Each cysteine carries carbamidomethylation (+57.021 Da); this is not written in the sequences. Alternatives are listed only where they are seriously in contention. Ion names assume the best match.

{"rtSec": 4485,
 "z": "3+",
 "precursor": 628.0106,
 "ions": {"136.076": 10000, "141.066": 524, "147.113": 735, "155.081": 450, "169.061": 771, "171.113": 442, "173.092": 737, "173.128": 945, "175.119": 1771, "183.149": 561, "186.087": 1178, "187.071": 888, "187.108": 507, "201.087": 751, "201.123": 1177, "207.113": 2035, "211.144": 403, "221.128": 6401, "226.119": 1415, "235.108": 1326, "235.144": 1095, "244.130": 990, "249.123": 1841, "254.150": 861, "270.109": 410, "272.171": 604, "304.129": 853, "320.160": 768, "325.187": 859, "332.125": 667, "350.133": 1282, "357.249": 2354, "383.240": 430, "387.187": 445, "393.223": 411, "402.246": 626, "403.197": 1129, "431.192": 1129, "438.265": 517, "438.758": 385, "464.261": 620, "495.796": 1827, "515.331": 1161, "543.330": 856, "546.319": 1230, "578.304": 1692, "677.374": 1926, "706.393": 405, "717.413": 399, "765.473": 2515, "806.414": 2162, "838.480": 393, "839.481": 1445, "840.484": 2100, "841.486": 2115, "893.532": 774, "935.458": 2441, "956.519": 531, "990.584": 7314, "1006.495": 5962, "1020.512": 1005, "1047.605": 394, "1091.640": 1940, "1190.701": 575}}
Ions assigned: 136.076 = imm(Y); 155.081 = internal AT-H2O; 169.061 = b2-H2O+; 171.113 = internal VA; 173.092 = internal AT; 173.128 = internal TV-CO; 175.119 = y1+; 187.071 = b2+; 201.123 = internal TV; 226.119 = internal PQ; 244.130 = internal AAT; 320.160 = internal GYV; 332.125 = b3-H2O+; 350.133 = b3+; 383.240 = y6++; 402.246 = y3+; 431.192 = b4-H2O+; 438.758 = y7-NH3++; 495.796 = y8++; 515.331 = y4+; 546.319 = y9++; 717.413 = y13++; 765.473 = y6+; 839.481 = y15-H2O++; 893.532 = y7+; 990.584 = y8+; 1091.640 = y9+; 1190.701 = y10+
Sequence: EGYVAATVTPQHLLLNR, confident, 99%
Modified residues: none
Molecular formula: C84H136N24O25
Calculated monoisotopic mass: 1881.0108 Da
Intensity explained: 48%
Cleavages seen: 11 of 16
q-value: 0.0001
Source protein: Dihydroorotase, mitochondrial (KK1_033946, A0A151RPT5)
Species: Cajanus cajan
Measured neutral mass: 1881.010 Da
Residues the ladder does not order: E1-G2, A5-T7, H12-L13, L15-N16

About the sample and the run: Organism of origin: Cajanus cajan. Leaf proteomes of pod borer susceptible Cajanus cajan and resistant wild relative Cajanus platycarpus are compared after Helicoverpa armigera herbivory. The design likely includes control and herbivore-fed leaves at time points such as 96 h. The sample: material: leaf. Proteins were cut into peptides with trypsin. Spectra from Q Exactive HF.